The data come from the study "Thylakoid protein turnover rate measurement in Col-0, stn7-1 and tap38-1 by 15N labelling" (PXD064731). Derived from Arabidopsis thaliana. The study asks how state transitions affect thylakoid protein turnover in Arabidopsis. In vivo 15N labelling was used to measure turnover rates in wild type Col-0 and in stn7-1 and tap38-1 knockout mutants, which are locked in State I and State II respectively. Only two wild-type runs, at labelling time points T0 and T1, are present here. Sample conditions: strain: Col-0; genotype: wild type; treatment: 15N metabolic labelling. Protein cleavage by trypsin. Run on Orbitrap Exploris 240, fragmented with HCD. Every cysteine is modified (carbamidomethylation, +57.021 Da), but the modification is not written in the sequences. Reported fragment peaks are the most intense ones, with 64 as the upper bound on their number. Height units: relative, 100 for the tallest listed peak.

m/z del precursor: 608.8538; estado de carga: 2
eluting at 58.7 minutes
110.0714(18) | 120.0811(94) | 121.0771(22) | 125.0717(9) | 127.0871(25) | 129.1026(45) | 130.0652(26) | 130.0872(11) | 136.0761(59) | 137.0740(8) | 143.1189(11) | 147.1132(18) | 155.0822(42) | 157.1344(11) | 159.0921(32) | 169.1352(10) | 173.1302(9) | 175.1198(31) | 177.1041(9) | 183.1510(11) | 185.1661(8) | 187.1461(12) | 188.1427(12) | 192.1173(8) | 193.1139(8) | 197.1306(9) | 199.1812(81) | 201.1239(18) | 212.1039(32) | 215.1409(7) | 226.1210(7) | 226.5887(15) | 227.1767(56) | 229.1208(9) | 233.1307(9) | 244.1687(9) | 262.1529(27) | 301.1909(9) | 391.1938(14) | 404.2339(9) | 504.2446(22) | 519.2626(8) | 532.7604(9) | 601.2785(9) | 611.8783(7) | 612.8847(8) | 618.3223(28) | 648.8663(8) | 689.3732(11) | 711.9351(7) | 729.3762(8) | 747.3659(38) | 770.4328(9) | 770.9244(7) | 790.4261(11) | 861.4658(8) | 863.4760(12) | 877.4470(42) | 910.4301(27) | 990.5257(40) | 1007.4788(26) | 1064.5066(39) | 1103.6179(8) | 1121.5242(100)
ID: LLISTGLDWAK
ID confidence: near certain, 99%
Also possible: none found
Formula: C57H93N13O16; Monoisotopic mass: 1215.6863 Da; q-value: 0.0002; Observed mass: 1215.693 Da; Stretches of unproven order: G6-L7, W9-A10
Matched peaks:
mz,ion
147.11,y1
404.23,y3
519.26,y4
689.37,y6
790.43,y7
877.45,y8
990.53,y9
1103.62,y10
227.18,b2
129.10,y1-H2O
130.09,y1-NH3
201.12,y2-NH3
199.18,a2
159.09,imm W